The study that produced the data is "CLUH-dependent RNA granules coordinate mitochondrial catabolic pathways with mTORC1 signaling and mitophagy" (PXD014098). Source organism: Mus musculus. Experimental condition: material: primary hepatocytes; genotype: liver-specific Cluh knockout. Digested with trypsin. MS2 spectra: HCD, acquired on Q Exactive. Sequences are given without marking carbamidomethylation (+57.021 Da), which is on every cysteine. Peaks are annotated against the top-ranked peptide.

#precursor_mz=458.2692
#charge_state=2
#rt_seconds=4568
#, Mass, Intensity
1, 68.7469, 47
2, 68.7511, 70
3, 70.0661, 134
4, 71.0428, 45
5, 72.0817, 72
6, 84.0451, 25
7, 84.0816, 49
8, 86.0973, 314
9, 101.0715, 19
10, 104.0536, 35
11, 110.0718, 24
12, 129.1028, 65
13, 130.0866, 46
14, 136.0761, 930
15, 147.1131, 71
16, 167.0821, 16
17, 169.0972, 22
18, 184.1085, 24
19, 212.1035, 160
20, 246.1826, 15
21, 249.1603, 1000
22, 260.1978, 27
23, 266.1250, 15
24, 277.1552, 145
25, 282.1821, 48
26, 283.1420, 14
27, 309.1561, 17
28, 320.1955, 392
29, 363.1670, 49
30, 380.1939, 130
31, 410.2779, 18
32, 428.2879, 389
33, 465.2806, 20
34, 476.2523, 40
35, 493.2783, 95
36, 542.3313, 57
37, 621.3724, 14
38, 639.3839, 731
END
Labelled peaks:
147.1131,y1
260.1978,y2
428.2879,y4
542.3313,y5
639.3839,y6
320.1955,y6++
277.1552,b2
129.1028,y1-H2O
130.0866,y1-NH3
410.2779,y4-H2O
249.1603,a2
169.0972,int PA
184.1085,int PN-CO
212.1035,int PN
282.1821,int PAL
283.1420,int NPA
309.1561,int PNP
380.1939,int PNPA
493.2783,int PNPAL
70.0661,imm P
84.0816,imm K-NH3
86.0973,imm L/I
136.0761,imm Y
Top candidate: YLPNPALK
How sure: confident, 99%
Modifications: none
Monoisotopic mass: 914.5226 Da
From protein: Cytochrome P450 1A2 (Cyp1a2, P00186)
Organism: Mus musculus
Observed mass: 914.524 Da